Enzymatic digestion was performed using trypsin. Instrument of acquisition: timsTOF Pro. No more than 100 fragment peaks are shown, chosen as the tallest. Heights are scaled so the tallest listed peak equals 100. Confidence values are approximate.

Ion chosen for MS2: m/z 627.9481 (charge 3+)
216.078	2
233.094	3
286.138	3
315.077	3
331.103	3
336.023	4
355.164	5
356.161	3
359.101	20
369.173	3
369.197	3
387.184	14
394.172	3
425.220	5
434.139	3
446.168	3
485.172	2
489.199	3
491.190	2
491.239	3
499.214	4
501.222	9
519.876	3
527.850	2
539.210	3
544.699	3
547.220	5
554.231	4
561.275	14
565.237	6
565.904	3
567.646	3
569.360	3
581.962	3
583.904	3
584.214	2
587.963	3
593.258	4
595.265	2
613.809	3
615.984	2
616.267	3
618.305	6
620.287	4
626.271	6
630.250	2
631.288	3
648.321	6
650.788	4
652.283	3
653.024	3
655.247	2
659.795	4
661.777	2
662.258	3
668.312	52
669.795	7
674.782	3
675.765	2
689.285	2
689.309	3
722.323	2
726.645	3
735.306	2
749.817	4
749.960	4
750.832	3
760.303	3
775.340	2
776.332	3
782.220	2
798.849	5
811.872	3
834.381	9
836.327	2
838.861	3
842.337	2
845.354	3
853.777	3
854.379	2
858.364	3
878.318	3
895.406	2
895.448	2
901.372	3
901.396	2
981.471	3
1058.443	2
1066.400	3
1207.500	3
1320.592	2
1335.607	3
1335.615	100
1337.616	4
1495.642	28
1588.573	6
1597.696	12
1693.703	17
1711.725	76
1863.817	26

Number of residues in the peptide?
Peptide length = 15 residues.

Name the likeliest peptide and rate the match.
- GLDTC(+57.02)PQEFWSHYNK (99%)

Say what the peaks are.
286.138 = b3, 355.164 = internal-PQE, 369.173 = b4-H2O, 387.184 = b4, 491.239 = y7++, 547.220 = b5, 561.275 = y4, 626.271 = b6-H2O, 631.288 = y5-NH3, 648.321 = y5, 659.795 = y10-NH3++, 668.312 = y10++, 775.340 = internal-PQEFWS, 798.849 = y12++, 834.381 = y6, 901.372 = b8, 981.471 = y7, 1335.615 = y10, 1495.642 = y11, 1693.703 = y13-H2O, 1711.725 = y13